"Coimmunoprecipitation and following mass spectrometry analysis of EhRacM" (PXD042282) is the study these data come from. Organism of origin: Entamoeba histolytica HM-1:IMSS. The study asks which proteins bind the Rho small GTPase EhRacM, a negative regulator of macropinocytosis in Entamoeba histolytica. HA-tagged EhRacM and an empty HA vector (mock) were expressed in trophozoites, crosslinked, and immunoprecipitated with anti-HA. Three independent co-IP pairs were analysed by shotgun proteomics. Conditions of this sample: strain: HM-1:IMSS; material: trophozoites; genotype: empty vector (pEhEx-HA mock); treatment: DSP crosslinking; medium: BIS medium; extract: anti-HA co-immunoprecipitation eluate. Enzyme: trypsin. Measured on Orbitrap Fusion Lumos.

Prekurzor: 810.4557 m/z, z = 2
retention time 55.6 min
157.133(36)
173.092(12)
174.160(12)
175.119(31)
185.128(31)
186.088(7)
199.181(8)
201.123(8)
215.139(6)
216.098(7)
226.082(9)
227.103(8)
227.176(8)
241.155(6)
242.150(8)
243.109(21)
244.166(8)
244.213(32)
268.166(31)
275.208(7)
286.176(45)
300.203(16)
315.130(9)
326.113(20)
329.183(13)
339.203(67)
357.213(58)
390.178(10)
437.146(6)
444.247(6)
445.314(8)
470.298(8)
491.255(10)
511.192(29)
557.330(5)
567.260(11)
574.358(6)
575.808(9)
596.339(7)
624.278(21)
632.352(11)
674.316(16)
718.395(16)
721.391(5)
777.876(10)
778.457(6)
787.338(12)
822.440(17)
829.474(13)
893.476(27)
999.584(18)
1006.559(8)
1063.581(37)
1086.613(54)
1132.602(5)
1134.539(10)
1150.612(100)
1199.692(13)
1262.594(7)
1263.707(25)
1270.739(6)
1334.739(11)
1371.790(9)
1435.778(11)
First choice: AITAISGLATM(+15.99)EGLKK (0.99)
Bond coverage: 12 of 15
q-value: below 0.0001
Organism: Entamoeba histolytica
Measured neutral mass: 1618.897 Da
Order taken from the database: A1-I2, G13-L14
Fragment annotation:
275.208 y2
445.314 y4
574.358 y5
721.391 y6
822.440 y7
893.476 y8
1006.559 y9
1063.581 y10
1150.612 y11
575.808 y11++
1263.707 y12
632.352 y12++
1334.739 y13
1435.778 y14
718.395 y14++
185.128 b2
286.176 b3
357.213 b4
470.298 b5
557.330 b6
829.474 y8-CH4SO
999.584 y10-CH4SO
1086.613 y11-CH4SO
1132.602 y11-H2O
1199.692 y12-CH4SO
1270.739 y13-CH4SO
1371.790 y14-CH4SO
268.166 b3-H2O
339.203 b4-H2O
596.339 b7-H2O
157.133 a2
778.457 p-CH4SO++
173.092 int(TA)
201.123 int(IS)
215.139 int(IT)
242.150 int(GLA)
329.183 int(AISG)